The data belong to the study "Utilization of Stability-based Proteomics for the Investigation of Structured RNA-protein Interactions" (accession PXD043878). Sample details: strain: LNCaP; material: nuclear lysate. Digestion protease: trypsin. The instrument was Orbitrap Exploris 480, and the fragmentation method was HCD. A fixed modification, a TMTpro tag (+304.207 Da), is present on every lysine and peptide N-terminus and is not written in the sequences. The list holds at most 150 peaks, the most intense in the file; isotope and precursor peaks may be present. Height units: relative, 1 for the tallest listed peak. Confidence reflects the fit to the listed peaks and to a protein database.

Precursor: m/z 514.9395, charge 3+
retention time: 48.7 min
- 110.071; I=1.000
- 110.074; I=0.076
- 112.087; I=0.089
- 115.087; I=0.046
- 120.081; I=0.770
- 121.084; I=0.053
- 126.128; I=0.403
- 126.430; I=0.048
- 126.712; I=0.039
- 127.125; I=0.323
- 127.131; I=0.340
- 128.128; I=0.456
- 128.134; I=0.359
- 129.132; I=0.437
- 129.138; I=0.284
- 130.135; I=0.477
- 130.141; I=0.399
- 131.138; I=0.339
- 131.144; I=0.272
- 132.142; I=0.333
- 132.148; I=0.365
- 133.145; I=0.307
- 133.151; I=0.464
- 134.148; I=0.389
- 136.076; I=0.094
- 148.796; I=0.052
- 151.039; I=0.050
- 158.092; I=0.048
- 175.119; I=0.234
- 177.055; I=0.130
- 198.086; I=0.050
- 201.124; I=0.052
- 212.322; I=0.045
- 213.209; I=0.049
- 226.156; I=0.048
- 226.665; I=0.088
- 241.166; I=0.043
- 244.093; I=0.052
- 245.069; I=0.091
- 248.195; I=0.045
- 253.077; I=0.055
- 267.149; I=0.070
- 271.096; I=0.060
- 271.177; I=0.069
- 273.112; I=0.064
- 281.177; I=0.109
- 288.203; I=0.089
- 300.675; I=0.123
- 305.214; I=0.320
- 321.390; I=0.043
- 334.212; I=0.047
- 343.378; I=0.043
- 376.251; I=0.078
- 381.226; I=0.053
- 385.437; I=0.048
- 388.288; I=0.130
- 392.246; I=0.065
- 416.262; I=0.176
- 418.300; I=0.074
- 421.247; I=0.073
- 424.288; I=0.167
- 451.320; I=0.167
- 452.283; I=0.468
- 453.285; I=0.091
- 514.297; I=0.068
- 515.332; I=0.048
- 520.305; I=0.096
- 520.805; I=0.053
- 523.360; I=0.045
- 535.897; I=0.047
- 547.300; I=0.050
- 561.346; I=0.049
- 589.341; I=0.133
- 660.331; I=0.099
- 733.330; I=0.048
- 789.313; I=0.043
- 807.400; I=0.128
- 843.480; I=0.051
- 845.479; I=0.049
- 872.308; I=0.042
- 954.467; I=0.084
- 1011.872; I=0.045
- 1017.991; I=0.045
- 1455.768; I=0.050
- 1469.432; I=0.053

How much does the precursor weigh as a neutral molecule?
1541.797 Da, calculated as (m/z − 1.00728) × 3.

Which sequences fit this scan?
FHFFEDQLR
Chance of being right: 99%

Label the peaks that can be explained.
110.07 [imm(H)] | 112.09 [imm(R-NH3)] | 120.08 [imm(F)] | 121.08 [imm(F) 13C] | 126.13 [reporter ion] | 127.13 [reporter ion] | 127.13 [reporter ion] | 128.13 [reporter ion] | 128.13 [reporter ion] | 129.13 [reporter ion] | 129.14 [reporter ion] | 130.14 [reporter ion] | 130.14 [reporter ion] | 131.14 [reporter ion] | 131.14 [reporter ion] | 132.14 [reporter ion] | 132.15 [reporter ion] | 133.15 [reporter ion] | 133.15 [reporter ion] | 134.15 [reporter ion] | 158.09 [y1-NH3] | 175.12 [y1] | 244.09 [internal DQ] | 271.18 [y2-NH3] | 288.20 [y2] | 305.21 [whole tag] | 416.26 [y3] | 424.29 [a1] | 452.28 [b1] | 453.29 [b1 13C] | 561.35 [a2] | 589.34 [b2] | 660.33 [y5] | 807.40 [y6] | 954.47 [y7]

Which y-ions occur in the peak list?
y1, y2, y3, y5, y6 and y7.